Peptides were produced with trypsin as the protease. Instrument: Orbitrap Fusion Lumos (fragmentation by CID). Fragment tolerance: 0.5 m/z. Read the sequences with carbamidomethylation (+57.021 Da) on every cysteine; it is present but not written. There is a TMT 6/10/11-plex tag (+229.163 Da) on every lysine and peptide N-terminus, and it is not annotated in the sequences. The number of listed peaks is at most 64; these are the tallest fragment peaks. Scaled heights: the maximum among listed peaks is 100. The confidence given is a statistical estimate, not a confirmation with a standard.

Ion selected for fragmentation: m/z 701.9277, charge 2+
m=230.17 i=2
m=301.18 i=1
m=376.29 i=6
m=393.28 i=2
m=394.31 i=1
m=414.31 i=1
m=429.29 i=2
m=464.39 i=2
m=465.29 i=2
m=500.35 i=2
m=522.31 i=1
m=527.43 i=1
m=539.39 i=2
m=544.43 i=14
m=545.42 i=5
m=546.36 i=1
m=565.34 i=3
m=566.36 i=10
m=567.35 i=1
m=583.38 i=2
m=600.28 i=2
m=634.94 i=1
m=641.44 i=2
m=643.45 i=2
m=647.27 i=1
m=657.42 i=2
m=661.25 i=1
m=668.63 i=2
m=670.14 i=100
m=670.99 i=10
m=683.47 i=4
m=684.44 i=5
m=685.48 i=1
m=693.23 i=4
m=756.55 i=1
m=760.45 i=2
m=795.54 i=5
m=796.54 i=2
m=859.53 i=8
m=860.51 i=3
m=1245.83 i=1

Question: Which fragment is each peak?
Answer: 376.29: y1; 544.43: y3; 643.45: y4; 760.45: b5; 859.53: b6; 545.42: y3 M+1; 860.51: b6 M+1

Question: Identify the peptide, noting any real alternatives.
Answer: AQAM[+15.9949]LVPAK, 0.99

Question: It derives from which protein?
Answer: Peptide methionine sulfoxide reductase MsrA (msrA, Q31LV2), residues 22 to 30; it is shared, with other genes numbering 1.

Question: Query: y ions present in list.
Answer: y1, y3 and y4.

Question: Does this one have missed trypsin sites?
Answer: Zero missed sites.

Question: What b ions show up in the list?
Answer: b5 and b6.